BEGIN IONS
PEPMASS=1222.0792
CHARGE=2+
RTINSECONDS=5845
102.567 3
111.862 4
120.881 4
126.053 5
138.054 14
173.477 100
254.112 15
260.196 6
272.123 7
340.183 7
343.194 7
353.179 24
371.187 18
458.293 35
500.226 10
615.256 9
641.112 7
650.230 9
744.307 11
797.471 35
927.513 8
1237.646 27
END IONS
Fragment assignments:
y2: 260.196
y4: 458.293
y7: 797.471
y11: 1237.646
b3: 272.123
b4: 371.187
b5: 500.226
b6: 615.256
b7: 744.307
b3-H2O: 254.112
b4-H2O: 353.179
a4: 343.194
EPL internal: 340.183
Best hit: (+42.01)-AASVEDEFEDAPDVEPLEPTLK
P(correct): 90%
Mods: acetylation on the N-terminus | Molecular formula: C107H163N23O42 | Precursor error: +4.6 ppm | Intensity explained: 58% | Backbone bonds with an ion: 9 of 21 | Organism: Labeo rohita | Measured neutral mass: 2442.144 Da

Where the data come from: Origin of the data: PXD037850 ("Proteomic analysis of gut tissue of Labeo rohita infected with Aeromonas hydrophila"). Species of origin: Labeo rohita. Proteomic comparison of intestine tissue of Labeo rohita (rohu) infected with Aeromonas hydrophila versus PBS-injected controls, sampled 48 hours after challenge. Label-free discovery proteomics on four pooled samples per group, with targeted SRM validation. Experimental condition: material: intestine tissue; treatment: vehicle (PBS injection); time: 48 hours post infection. Digested with trypsin. For these measurements the instrument was Orbitrap Fusion and fragmentation was done by HCD.